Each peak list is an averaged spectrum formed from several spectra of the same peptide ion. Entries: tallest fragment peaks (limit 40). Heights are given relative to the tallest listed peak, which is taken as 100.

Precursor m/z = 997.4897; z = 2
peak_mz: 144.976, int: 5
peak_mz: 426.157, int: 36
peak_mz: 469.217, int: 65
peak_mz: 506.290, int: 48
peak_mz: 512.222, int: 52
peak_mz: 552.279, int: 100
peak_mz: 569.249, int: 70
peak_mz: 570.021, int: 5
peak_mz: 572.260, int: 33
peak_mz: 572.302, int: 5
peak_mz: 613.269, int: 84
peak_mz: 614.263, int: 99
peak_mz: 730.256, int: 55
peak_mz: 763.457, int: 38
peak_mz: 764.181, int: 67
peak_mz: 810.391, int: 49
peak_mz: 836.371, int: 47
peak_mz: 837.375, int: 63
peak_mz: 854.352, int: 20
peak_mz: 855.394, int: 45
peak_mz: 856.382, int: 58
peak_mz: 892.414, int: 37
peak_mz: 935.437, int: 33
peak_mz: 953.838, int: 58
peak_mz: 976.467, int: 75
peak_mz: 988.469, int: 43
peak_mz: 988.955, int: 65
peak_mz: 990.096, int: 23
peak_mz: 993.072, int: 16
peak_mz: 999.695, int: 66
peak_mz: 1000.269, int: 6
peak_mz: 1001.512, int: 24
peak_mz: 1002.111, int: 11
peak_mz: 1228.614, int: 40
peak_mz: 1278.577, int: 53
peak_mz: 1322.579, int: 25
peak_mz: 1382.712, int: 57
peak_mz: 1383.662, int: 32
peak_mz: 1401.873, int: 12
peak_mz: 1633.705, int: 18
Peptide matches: {"TC[Carbamidomethyl]IHTPGSPPMVPEELTK": "probable, 90%"}
Mods: carbamidomethylation on C2
Chemical formula: C86H140N22O28S2
Theoretical neutral mass: 1992.9649 Da
Intensity explained: 29%
Bonds covered: 6 of 17
What each peak is: 810.39 y15²⁺, 512.22 b4, 613.27 b5, 854.35 b8, 1278.58 b12, 1633.71 b15, 836.37 b8-H2O, 988.47 precursor-H2O²⁺, 988.96 precursor-NH3²⁺, 469.22 int. PEEL

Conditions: The specimen is from Zea mays. The technique used to fragment the peptides was CID.